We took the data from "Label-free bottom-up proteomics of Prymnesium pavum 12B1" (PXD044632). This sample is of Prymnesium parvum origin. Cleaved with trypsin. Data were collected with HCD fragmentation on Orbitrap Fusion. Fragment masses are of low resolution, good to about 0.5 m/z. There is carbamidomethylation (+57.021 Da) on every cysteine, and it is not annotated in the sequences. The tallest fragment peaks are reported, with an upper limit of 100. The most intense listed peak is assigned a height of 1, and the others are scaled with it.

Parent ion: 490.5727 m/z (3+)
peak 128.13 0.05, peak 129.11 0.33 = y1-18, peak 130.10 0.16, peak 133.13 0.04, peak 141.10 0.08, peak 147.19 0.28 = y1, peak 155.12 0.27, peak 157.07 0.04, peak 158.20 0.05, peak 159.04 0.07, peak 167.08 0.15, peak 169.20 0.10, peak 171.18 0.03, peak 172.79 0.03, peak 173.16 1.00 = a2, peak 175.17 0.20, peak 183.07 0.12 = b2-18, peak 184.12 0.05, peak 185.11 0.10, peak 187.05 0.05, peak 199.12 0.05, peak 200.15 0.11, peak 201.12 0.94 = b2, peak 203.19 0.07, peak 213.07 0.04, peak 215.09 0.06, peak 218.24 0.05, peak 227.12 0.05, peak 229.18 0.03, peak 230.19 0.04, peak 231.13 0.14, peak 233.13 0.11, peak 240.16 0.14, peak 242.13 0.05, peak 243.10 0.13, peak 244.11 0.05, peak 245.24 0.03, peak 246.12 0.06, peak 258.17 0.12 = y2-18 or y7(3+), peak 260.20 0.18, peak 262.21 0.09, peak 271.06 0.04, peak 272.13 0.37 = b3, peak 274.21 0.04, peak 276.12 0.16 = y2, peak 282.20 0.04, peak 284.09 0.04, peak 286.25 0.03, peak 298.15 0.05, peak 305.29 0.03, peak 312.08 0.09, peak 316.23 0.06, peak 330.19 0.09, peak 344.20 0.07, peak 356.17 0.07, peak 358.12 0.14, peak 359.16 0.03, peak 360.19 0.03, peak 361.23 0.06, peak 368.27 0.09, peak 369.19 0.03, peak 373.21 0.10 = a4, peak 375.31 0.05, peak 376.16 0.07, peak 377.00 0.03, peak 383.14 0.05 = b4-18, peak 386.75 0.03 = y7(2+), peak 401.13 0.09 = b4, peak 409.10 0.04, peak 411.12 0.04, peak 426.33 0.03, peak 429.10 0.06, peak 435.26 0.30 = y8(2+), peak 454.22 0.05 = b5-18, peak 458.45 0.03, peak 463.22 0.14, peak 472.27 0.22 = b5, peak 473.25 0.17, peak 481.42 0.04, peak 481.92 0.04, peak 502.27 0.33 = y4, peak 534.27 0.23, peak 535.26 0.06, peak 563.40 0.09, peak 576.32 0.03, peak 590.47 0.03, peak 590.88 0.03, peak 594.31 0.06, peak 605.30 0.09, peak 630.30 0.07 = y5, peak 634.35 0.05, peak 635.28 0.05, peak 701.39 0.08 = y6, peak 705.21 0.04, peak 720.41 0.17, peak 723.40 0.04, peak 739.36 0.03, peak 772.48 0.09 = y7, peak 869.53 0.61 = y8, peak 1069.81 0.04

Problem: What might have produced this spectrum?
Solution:
* AEAEAEPAAKPEEK (almost certain)

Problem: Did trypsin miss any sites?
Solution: It has none.

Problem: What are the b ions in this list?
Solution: b2, b3, b4 and b5.

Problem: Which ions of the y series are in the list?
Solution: y1, y2, y4, y5, y6, y7 and y8.

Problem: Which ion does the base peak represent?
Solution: m/z 173.16: a2, the first 2 residues (AE), charge 1+, minus CO.